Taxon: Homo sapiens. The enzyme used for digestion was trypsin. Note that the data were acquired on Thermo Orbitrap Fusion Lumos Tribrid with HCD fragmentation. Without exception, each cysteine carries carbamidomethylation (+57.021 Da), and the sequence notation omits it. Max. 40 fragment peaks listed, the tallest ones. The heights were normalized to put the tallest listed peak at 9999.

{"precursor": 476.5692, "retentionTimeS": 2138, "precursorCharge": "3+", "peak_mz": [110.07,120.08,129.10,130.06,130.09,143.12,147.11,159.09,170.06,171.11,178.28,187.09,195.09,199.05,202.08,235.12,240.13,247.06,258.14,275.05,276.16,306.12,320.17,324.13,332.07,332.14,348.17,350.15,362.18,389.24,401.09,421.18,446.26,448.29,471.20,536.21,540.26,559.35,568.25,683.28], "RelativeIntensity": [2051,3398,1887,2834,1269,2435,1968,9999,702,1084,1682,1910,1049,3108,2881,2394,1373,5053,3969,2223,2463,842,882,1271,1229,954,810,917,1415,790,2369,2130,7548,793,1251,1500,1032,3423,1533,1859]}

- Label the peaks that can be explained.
  110.07 is imm H | 120.08 is imm F | 129.10 is y1-H2O | 130.09 is y1-NH3 | 143.12 is internal LG-CO | 147.11 is y1 | 159.09 is imm W | 171.11 is internal LG | 195.09 is internal HG | 235.12 is internal PH | 258.14 is y2-H2O | 276.16 is y2 | 306.12 is internal HGE-H2O | 324.13 is internal HGE | 332.14 is b3-H2O | 350.15 is b3 | 389.24 is y3 | 421.18 is internal PHGE | 446.26 is y4 | 471.20 is internal HGEF | 536.21 is b5 | 559.35 is y5 | 568.25 is internal PHGEF | 683.28 is b6

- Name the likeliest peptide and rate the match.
  #1 DPHGEFWLGLEK, probability 0.99

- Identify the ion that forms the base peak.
  The signal at m/z 159.09 is annotated imm W: the immonium ion of tryptophan.

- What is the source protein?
  Angiopoietin-related protein 4 (ANGPTL4, Q9BY76), residues 250 to 261.

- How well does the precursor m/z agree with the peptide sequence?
  Error -1.6 ppm vs. calculated m/z 476.5700.

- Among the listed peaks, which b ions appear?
  b3, b5 and b6.